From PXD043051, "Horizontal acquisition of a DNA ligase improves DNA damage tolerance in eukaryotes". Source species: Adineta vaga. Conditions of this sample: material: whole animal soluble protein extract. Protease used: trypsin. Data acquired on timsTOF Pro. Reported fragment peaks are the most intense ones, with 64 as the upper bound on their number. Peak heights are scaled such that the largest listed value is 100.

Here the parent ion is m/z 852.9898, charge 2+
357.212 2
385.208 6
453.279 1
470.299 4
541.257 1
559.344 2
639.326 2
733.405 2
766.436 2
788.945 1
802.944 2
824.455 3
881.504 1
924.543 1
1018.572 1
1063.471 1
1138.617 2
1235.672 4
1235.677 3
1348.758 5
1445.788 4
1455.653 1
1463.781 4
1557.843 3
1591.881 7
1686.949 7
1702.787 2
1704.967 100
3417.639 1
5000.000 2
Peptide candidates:
* IKDLPTNVHQLGELK: 0.99
Formula: C76H129N21O23 | Calculated monoisotopic mass: 1703.9570 Da | Explained intensity: 79% | Neutral mass: 1703.965 Da
Fragment annotation:
357.212,b3
470.299,b4
559.344,y5
824.455,y7
881.504,b8
1018.572,b9
1138.617,y10
1235.672,y11
1348.758,y12
1445.788,b13
1463.781,y13
1591.881,y14
1704.967,parent